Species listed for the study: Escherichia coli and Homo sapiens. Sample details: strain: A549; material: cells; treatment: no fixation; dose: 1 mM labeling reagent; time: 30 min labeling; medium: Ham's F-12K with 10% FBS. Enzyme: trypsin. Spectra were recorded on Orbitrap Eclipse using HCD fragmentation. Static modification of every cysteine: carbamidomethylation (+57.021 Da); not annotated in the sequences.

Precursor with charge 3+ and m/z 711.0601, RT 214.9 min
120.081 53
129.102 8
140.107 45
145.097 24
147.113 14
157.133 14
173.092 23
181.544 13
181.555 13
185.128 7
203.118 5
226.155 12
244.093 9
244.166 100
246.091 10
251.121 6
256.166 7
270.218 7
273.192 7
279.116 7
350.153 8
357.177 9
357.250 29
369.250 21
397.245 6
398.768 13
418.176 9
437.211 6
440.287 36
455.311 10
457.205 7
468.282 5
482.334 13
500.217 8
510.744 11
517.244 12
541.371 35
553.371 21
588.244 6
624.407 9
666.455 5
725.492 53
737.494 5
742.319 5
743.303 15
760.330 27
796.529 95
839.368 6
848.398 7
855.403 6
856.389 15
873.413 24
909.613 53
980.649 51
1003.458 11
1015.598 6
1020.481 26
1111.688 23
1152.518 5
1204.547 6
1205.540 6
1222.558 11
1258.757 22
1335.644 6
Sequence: TAMNVNEIFMAIAK[Propionyl]K[Propionyl]LPK
Probability correct: 0.90
Close rivals: none
Elemental formula: C97H163N23O26S2 | Precursor mass error: +0.2 ppm | Matched intensity: 85% | Bond coverage: 14 of 17 | Source protein: Ras-related protein Rab-5C (RAB5C, P51148) | Species: Homo sapiens
Fragment assignments: 147.113 is y1, 244.166 is y2, 357.250 is y3, 541.371 is y4, 725.492 is y5, 796.529 is y6, 398.768 is y6++, 909.613 is y7, 455.311 is y7++, 980.649 is y8, 1111.688 is y9, 1258.757 is y10, 173.092 is b2, 418.176 is b4, 517.244 is b5, 760.330 is b7, 873.413 is b8, 1020.481 is b9, 1222.558 is b11, 1335.644 is b12, 129.102 is y1-H2O, 226.155 is y2-H2O, 500.217 is b5-NH3, 742.319 is b7-H2O, 743.303 is b7-NH3, 855.403 is b8-H2O, 856.389 is b8-NH3, 1003.458 is b9-NH3, 1204.547 is b11-H2O, 1205.540 is b11-NH3, 145.097 is a2, 157.133 is internal AI-CO, 185.128 is internal AI, 244.093 is internal NE, 246.091 is internal MN, 251.121 is internal FM-CO, 256.166 is internal AK[Propionyl], 279.116 is internal FM, 350.153 is internal FMA, 357.177 is internal NEI, 369.250 is internal K[Propionyl]K[Propionyl], 440.287 is internal AK[Propionyl]K[Propionyl], 457.205 is internal NVNE, 482.334 is internal K[Propionyl]K[Propionyl]L, 553.371 is internal IAK[Propionyl]K[Propionyl], 120.081 is Imm-F